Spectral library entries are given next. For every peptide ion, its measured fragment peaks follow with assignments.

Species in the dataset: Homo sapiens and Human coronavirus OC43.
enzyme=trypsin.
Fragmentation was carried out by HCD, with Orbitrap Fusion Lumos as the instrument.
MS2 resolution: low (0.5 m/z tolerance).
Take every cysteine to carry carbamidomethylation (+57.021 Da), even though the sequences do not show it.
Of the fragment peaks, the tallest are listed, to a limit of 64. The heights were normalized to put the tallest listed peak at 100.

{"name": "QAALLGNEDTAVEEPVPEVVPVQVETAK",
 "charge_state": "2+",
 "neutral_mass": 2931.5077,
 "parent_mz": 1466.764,
 "Mz": [271.16, 326.28, 367.20, 384.24, 425.11, 448.27, 480.25, 497.24, 547.26, 553.05, 554.15, 621.19, 651.30, 652.18, 675.23, 687.05, 725.14, 780.32, 781.41, 797.28, 816.35, 853.37, 871.43, 872.43, 873.51, 894.73, 970.39, 971.14, 971.89, 996.37, 997.31, 1049.42, 1050.44, 1067.39, 1069.30, 1070.17, 1070.86, 1084.48, 1167.41, 1183.42, 1184.47, 1278.45, 1295.81, 1296.73, 1297.75, 1424.57, 1441.76, 1442.69, 1458.28, 1459.41, 1491.86, 1492.81, 1493.83, 1603.73, 1620.80, 1621.83, 1622.85, 1749.88, 1750.89, 1751.70, 1848.81, 1849.89, 1919.82, 1920.87],
 "abundance": [5.5, 7.4, 15.3, 10.9, 10.1, 9.3, 11.3, 7.1, 5.4, 5.8, 6.8, 6.2, 6.3, 5.3, 7.7, 7.4, 5.4, 12.3, 6.3, 5.2, 5.5, 6.1, 100.0, 45.4, 7.1, 5.4, 15.0, 9.5, 5.5, 6.4, 6.2, 6.2, 7.8, 7.7, 7.1, 5.4, 8.1, 10.2, 7.5, 5.8, 7.6, 7.9, 50.1, 52.5, 9.4, 5.3, 8.3, 9.2, 15.1, 5.8, 35.1, 43.4, 11.7, 8.3, 15.3, 9.7, 5.7, 16.1, 21.1, 7.6, 6.3, 13.2, 5.4, 7.8],
 "ion": ["b3", "", "b4-NH3", "b4", "", "y4", "b5-NH3", "b5", "y5", "", "b6", "", "b7-NH3", "", "y6", "", "", "b8-NH3", "b8-NH3 isotope", "b8", "", "y8-H2O", "y8", "y8 isotope", "", "", "y9", "", "", "b10-NH3", "", "", "", "b11-NH3", "", "", "", "b11", "", "b12", "", "", "y12", "", "", "b14-NH3", "b14", "b14 isotope", "", "", "y14", "", "", "y15-NH3", "y15", "y15 isotope", "", "y16", "y16 isotope", "", "y17", "", "y18", "y18 isotope"]}
Assignment confidence: very high, 99%

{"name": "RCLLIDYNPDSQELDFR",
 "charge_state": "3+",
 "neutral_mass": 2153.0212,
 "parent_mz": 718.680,
 "Mz": [159.05, 185.17, 187.13, 213.12, 215.12, 231.13, 272.12, 322.21, 371.22, 378.22, 489.40, 491.15, 498.20, 541.20, 543.23, 545.26, 546.44, 550.27, 553.65, 554.55, 576.15, 604.00, 611.69, 631.34, 656.27, 669.85, 679.33, 685.38, 686.32, 687.42, 744.33, 745.36, 771.25, 772.28, 832.25, 833.34, 834.55, 843.38, 844.43, 845.28, 846.37, 894.29, 895.35, 932.35, 933.33, 934.32, 935.34, 945.45, 946.73, 971.21, 972.37, 1009.36, 1046.44, 1048.39, 1049.52, 1050.56, 1059.51, 1060.60, 1075.50, 1106.43, 1107.35, 1108.43, 1109.59, 1206.58],
 "abundance": [55.5, 25.8, 71.3, 27.7, 25.5, 24.3, 49.9, 69.9, 27.7, 26.4, 36.5, 25.2, 34.9, 27.0, 39.9, 27.5, 30.2, 28.5, 46.8, 52.9, 25.4, 23.5, 33.3, 41.9, 48.3, 28.0, 36.3, 26.4, 34.8, 27.3, 60.9, 24.8, 100.0, 60.0, 32.0, 58.4, 26.6, 68.3, 26.7, 32.5, 29.2, 47.0, 39.7, 56.4, 74.0, 96.5, 54.2, 26.5, 44.2, 45.6, 28.0, 34.0, 24.2, 83.4, 58.4, 25.1, 65.1, 54.3, 33.3, 78.9, 60.4, 37.1, 23.4, 29.9],
 "ion": ["b2++", "", "", "", "", "", "b4++", "y2", "", "", "", "", "", "", "b4", "", "", "y4", "y9++", "", "", "", "", "", "b5", "", "y5", "", "", "", "", "", "b6", "b6 isotope", "", "", "", "", "", "", "", "y7", "", "", "", "b7", "b7 isotope", "", "", "", "", "y8", "", "b8", "b8 isotope", "", "", "", "", "y9", "y9 isotope", "", "", ""]}
Assignment confidence: very high, 99%

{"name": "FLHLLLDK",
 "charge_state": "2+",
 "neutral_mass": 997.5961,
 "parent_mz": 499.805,
 "Mz": [110.04, 120.11, 129.10, 130.08, 136.09, 147.13, 169.09, 197.16, 199.17, 201.14, 202.16, 205.14, 221.09, 227.21, 233.21, 240.16, 251.15, 262.19, 267.14, 280.13, 295.76, 310.24, 330.16, 331.28, 345.36, 356.22, 359.18, 364.23, 369.85, 375.21, 387.28, 396.18, 398.19, 401.78, 424.16, 426.49, 429.12, 465.11, 477.27, 482.16, 488.26, 490.93, 493.17, 494.19, 506.27, 511.25, 564.26, 576.15, 590.19, 592.24, 601.30, 602.28, 609.02, 624.23, 661.22, 689.27, 690.31, 738.38, 739.50, 769.20, 770.28, 774.36, 802.26, 852.03],
 "abundance": [12.5, 50.9, 7.6, 5.4, 6.2, 8.4, 8.7, 12.4, 9.9, 9.3, 3.7, 3.7, 5.0, 6.8, 16.5, 26.5, 5.8, 6.6, 4.5, 6.3, 9.6, 15.7, 3.7, 100.0, 34.6, 4.2, 8.2, 5.8, 36.1, 4.7, 18.3, 3.7, 9.8, 12.8, 5.7, 9.8, 3.6, 8.3, 3.5, 5.5, 6.1, 5.5, 28.2, 5.1, 3.6, 4.0, 3.3, 3.5, 8.1, 6.8, 9.8, 4.1, 4.0, 5.0, 7.7, 18.6, 4.9, 15.6, 4.7, 4.0, 6.5, 3.8, 6.7, 3.9],
 "ion": ["immonium H", "", "y1-H2O", "", "", "y1", "", "", "", "", "", "", "", "", "a2", "", "", "y2", "", "", "", "", "", "", "", "", "", "", "y6++", "y3", "", "", "b3", "", "", "y7++", "", "", "", "", "y4", "", "b4-H2O", "b4-H2O isotope", "", "b4", "", "", "", "", "y5", "y5 isotope", "", "b5", "", "", "", "y6", "y6 isotope", "", "", "", "", ""]}
Assignment confidence: very high, 99%

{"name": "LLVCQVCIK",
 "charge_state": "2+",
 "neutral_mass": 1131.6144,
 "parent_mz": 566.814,
 "Mz": [110.11, 120.05, 129.08, 130.11, 136.05, 147.00, 159.01, 171.16, 173.15, 175.11, 185.12, 193.22, 199.16, 201.10, 209.09, 221.08, 227.21, 228.12, 244.22, 260.11, 288.16, 339.14, 355.12, 356.24, 357.24, 384.20, 385.11, 388.27, 404.45, 420.36, 453.64, 454.28, 462.27, 463.10, 519.29, 531.12, 540.23, 549.30, 552.56, 557.98, 575.14, 577.08, 614.14, 630.23, 644.13, 647.28, 648.55, 652.20, 678.20, 682.87, 698.23, 699.22, 743.32, 807.31, 808.32, 819.26, 825.35, 874.47, 906.40, 907.51, 912.31, 933.41, 996.29, 1019.26],
 "abundance": [43.4, 18.0, 20.4, 30.5, 21.7, 29.1, 18.2, 11.7, 28.6, 25.4, 13.6, 28.9, 90.6, 12.9, 14.2, 13.0, 81.0, 12.5, 13.8, 21.2, 11.4, 12.7, 12.3, 11.3, 15.4, 13.2, 13.3, 14.2, 25.1, 23.2, 18.5, 18.8, 20.7, 11.4, 25.5, 10.5, 13.2, 17.9, 11.4, 19.0, 14.3, 11.7, 10.8, 18.6, 16.8, 44.8, 11.0, 10.9, 16.1, 12.9, 13.7, 15.9, 24.5, 87.0, 22.7, 10.9, 11.3, 19.4, 100.0, 20.0, 22.6, 10.5, 12.2, 11.4],
 "ion": ["", "", "y1-H2O", "", "", "y1", "", "", "", "", "", "", "a2", "", "b2-H2O", "", "b2", "", "", "y2", "", "", "", "", "", "", "", "", "", "", "y7++", "", "", "", "y4", "", "", "", "", "precursor-H2O++", "", "", "", "y5-NH3", "", "y5", "", "", "", "", "", "", "", "y6", "y6 isotope", "", "", "", "y7", "y7 isotope", "", "", "", ""]}
Assignment confidence: very high, 99%

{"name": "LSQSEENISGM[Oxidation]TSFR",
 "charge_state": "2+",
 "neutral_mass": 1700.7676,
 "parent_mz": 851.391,
 "Mz": [173.12, 175.20, 198.08, 201.16, 204.18, 216.22, 285.16, 303.16, 311.21, 322.21, 327.18, 328.12, 329.17, 345.26, 398.22, 409.23, 414.17, 416.22, 486.19, 510.19, 527.18, 545.12, 573.24, 650.18, 656.18, 657.11, 658.13, 674.20, 684.20, 714.24, 715.23, 737.28, 738.33, 742.70, 754.31, 770.17, 771.10, 787.35, 788.25, 801.27, 802.27, 833.59, 842.98, 884.50, 901.25, 914.36, 915.36, 964.39, 1028.45, 1029.35, 1031.47, 1093.45, 1094.56, 1157.48, 1158.38, 1189.51, 1222.78, 1286.51, 1287.43, 1309.56, 1310.59, 1356.53, 1373.58, 1374.62],
 "abundance": [4.0, 9.3, 5.3, 5.3, 5.3, 15.2, 5.3, 6.8, 10.6, 5.9, 4.3, 4.1, 5.5, 4.1, 9.5, 9.6, 4.3, 7.8, 4.1, 17.7, 4.9, 4.4, 4.1, 9.4, 6.4, 6.6, 4.8, 5.3, 6.0, 30.3, 5.9, 41.5, 6.7, 16.8, 4.9, 6.0, 4.5, 10.7, 10.6, 100.0, 18.5, 5.3, 3.9, 5.8, 6.0, 21.4, 4.7, 20.3, 31.1, 9.2, 9.2, 17.1, 7.9, 30.0, 11.0, 6.5, 16.5, 18.0, 8.8, 19.9, 13.2, 6.5, 35.8, 20.4],
 "ion": ["a2", "y1", "", "b2", "", "", "", "", "b3-H2O", "y2", "", "", "b3", "", "b4-H2O", "y3", "", "b4", "", "y4", "b5-H2O", "b5", "", "", "b6-H2O", "", "", "b6", "", "y6", "y6 isotope", "", "", "", "", "b7-H2O", "", "", "", "y7", "y7 isotope", "", "", "", "b8", "y8", "y8 isotope", "", "y9", "y9 isotope", "", "", "", "y10", "y10 isotope", "", "", "y11", "y11 isotope", "", "", "y12-NH3", "y12", "y12 isotope"]}
Assignment confidence: very high, 99%